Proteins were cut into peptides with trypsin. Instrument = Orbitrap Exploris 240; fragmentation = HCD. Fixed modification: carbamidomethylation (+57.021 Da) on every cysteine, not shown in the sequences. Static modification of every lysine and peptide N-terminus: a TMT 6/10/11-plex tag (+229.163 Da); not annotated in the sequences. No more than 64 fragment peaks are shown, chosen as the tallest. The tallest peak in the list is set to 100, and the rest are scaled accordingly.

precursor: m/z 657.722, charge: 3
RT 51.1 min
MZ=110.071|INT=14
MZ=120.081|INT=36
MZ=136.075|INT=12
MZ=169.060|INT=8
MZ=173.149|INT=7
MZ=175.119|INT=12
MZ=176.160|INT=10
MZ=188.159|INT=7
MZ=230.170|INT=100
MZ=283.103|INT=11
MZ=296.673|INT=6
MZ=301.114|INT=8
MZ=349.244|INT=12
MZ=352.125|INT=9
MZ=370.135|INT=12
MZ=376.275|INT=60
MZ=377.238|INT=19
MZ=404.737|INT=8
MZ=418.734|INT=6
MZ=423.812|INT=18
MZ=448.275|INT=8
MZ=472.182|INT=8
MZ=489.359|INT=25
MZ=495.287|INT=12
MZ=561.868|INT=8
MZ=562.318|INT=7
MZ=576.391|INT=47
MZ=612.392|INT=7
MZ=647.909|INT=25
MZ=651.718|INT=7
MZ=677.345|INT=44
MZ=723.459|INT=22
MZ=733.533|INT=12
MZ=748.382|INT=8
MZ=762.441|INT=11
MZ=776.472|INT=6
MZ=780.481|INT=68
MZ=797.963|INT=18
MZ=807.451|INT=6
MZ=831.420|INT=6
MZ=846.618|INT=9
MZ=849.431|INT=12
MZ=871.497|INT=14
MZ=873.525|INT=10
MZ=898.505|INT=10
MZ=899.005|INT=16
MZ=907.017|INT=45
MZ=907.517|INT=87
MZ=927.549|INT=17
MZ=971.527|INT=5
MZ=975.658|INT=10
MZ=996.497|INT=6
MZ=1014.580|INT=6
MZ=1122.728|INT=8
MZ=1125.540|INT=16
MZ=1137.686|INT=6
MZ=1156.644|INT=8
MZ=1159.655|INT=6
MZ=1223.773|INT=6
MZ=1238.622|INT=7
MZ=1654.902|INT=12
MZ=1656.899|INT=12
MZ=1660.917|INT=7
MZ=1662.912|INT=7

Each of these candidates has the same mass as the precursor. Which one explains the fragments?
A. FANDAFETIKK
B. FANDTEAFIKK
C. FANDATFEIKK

C, i.e. FANDATFEIKK.

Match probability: 0.99
What each peak is:
120.081 → imm(F)
230.170 → tag ion
301.114 → int. AND
349.244 → a1
376.275 → y1
377.238 → b1
423.812 → y3++
448.275 → b2
561.868 → y5++
562.318 → b3
612.392 → y6++
647.909 → y7++
651.718 → precursor-H2O+++
677.345 → b4
733.533 → y2
748.382 → b5
762.441 → y9++
797.963 → y10++
831.420 → b6-H2O
846.618 → y3
849.431 → b6
975.658 → y4
996.497 → b7
1122.728 → y5
1125.540 → b8
1223.773 → y6
1238.622 → b9